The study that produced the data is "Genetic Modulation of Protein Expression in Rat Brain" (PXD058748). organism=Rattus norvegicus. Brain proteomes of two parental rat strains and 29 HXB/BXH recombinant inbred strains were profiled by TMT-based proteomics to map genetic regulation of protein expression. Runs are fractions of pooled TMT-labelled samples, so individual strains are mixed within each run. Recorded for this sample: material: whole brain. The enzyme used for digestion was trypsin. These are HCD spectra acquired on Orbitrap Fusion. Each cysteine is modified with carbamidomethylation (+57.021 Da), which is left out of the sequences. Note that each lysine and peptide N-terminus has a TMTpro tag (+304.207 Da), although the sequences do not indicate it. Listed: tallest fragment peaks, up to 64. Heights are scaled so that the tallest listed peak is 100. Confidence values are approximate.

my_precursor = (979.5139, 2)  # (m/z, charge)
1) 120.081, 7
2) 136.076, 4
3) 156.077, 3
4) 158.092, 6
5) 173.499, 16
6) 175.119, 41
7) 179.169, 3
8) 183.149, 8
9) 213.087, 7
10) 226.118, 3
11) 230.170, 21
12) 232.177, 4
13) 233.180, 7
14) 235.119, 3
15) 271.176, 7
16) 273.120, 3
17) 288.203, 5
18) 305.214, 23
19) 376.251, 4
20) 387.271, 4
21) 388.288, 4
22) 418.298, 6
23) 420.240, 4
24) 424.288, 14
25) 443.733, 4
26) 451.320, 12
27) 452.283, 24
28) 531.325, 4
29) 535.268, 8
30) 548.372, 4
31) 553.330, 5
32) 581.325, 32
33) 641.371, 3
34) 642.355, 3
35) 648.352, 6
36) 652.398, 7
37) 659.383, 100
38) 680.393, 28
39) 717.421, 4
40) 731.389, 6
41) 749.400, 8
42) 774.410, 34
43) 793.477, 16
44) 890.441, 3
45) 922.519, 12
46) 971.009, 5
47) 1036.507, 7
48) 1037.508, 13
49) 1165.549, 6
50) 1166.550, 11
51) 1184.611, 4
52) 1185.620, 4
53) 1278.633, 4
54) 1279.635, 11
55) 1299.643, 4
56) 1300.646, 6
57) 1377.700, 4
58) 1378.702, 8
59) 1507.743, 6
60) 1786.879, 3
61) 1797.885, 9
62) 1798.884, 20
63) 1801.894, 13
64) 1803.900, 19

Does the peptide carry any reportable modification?
No reportable modification.

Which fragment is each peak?
175.12 is y1; 288.20 is y2; 387.27 is y3; 531.33 is y5; 659.38 is y7; 774.41 is y8; 1036.51 is y10; 1165.55 is y11; 1278.63 is y12; 1377.70 is y13; 452.28 is b1; 581.33 is b2; 680.39 is b3; 793.48 is b4; 922.52 is b5; 1184.61 is b7; 1299.64 is b8; 158.09 is y1-NH3; 271.18 is y2-NH3; 641.37 is y7-H2O; 642.36 is y7-NH3; 424.29 is a1; 553.33 is a2; 652.40 is a3; 273.12 is internal-GAGS; 120.08 is F immonium; 305.21 is tag ion; 1185.62 is b7 M+1; 1300.65 is b8 M+1

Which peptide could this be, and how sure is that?
1. FEVIEFDDGAGSVLR (very strong, 99%)

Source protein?
Receptor-type tyrosine-protein phosphatase F (Ptprf, Q64604), residues 78 to 92.

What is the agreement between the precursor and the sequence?
Expected m/z 979.5132; deviation +0.8 ppm.

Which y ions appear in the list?
y1, y2, y3, y5, y7, y8, y10, y11, y12 and y13.